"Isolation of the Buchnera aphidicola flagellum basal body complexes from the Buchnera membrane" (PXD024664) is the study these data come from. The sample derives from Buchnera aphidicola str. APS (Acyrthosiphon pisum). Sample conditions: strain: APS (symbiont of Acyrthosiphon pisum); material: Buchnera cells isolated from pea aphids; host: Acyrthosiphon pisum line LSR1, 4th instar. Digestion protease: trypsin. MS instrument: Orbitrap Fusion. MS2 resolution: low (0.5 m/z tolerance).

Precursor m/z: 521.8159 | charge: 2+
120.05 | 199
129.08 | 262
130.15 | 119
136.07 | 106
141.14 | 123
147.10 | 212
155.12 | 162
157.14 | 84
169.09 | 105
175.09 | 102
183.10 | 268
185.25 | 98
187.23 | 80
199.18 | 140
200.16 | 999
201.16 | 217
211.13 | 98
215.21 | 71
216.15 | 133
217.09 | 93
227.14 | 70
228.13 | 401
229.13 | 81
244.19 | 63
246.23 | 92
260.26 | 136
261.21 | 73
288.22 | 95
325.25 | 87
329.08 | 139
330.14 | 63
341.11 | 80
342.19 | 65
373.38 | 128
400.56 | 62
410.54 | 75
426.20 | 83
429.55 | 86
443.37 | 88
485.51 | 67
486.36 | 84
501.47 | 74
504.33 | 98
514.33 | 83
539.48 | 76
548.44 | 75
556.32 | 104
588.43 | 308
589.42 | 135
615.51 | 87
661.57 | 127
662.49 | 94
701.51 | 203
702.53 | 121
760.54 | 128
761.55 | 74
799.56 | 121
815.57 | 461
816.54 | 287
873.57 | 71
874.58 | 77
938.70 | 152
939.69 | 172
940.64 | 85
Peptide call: NLNISQILK, probability 99%
Modifications: none; Monoisotopic mass: 1041.6182 Da; Mass error: -1.0 ppm; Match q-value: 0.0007; Order taken from the database: N1-L2
Peak labels:
y1-18	129.08
y1	147.10
a2	200.16
b2-17	211.13
b2	228.13
y2	260.26
b3-17	325.25
y3	373.38
y4	501.47
a5	514.33
y5	588.43
y5 isotope	589.42
y6	701.51
y6 isotope	702.53
y7	815.57
y7 isotope	816.54